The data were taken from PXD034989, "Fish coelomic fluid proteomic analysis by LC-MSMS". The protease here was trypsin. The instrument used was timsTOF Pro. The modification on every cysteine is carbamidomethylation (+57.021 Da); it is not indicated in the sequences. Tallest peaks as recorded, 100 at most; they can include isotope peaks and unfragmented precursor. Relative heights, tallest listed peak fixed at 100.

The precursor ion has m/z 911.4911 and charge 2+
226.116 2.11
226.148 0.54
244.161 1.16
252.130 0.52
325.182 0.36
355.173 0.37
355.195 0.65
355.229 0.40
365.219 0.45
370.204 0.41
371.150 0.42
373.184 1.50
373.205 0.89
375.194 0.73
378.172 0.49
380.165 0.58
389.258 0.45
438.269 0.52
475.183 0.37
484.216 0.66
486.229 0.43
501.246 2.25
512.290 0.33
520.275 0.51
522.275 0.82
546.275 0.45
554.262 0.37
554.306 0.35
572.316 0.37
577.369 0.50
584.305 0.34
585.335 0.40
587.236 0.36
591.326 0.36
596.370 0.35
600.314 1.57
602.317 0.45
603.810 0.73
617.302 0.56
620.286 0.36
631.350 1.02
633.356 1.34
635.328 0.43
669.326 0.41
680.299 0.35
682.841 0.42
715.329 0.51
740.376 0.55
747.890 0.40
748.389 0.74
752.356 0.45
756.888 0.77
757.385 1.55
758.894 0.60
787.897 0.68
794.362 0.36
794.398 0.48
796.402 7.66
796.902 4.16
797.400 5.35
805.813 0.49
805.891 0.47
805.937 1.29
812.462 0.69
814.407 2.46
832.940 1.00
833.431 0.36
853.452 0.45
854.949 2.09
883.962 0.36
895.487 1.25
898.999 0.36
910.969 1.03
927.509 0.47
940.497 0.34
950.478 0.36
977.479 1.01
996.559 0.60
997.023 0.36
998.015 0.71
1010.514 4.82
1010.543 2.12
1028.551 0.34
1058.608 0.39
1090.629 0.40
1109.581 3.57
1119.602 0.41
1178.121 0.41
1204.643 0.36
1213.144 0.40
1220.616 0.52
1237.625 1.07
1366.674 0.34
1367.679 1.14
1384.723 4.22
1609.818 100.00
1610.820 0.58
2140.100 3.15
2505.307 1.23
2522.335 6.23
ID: LVPQFQVDVYIFEPK, 99%
Formula: C89H132N18O23
Bond coverage: 12 of 14
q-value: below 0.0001
Stretches of unproven order: V9-Y10, P14-K15
Peak identities: 226.116 = int. PQ, 244.161 = y2, 325.182 = int. VPQ, 355.195 = y3-H2O, 373.184 = int. PQF, 373.205 = y3, 438.269 = b4, 501.246 = int. PQFQ, 520.275 = y4, 585.335 = b5, 600.314 = int. PQFQV, 633.356 = y5, 756.888 = y12++, 796.402 = y13-H2O++, 796.902 = y13-H2O++ isotope, 797.400 = y13-H2O++ 2nd isotope, 812.462 = b7, 854.949 = y14++, 895.487 = y7, 1010.514 = y8, 1109.581 = y9, 1220.616 = y10-NH3, 1367.679 = y11-NH3, 1609.818 = y13, 1610.820 = y13 isotope